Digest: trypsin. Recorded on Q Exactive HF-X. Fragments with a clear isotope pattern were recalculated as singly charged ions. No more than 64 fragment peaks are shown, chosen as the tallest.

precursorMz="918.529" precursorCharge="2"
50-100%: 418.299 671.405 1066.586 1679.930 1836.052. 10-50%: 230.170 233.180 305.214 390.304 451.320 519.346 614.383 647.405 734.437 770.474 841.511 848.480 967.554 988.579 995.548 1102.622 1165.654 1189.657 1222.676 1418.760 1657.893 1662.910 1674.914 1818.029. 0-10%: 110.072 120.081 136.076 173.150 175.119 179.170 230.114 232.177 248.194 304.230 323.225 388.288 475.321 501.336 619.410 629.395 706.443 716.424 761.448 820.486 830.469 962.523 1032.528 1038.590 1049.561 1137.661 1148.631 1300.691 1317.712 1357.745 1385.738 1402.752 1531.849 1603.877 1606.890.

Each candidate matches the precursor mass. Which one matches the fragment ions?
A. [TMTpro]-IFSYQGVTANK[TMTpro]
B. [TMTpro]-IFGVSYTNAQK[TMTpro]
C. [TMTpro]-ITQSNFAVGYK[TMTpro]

Final answer: C, [TMTpro]-ITQSNFAVGYK[TMTpro]. Matched b and y ions by option: 4 for A, 4 for B and 20 for C.

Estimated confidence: 0.99
Interpreted peaks: y1 (451.320), y2 (614.383), y3 (671.405), y4 (770.474), y5 (841.511), y6 (988.579), y7 (1102.622), y8 (1189.657), y9 (1317.712), y10 (1418.760), b1 (418.299), b2 (519.346), b3 (647.405), b4 (734.437), b5 (848.480), b6 (995.548), b7 (1066.586), b8 (1165.654), b9 (1222.676), b10 (1385.738), y9-NH3 (1300.691), b2-H2O (501.336), b3-H2O (629.395), b4-H2O (716.424), b5-H2O (830.469), b7-NH3 (1049.561), b8-NH3 (1148.631), a1 (390.304), a3 (619.410), a4 (706.443), a5 (820.486), a6 (967.554), a7 (1038.590), a8 (1137.661), a10 (1357.745), p (1836.052), internal TQ (230.114), imm. F (120.081), imm. Y (136.076), whole tag (305.214)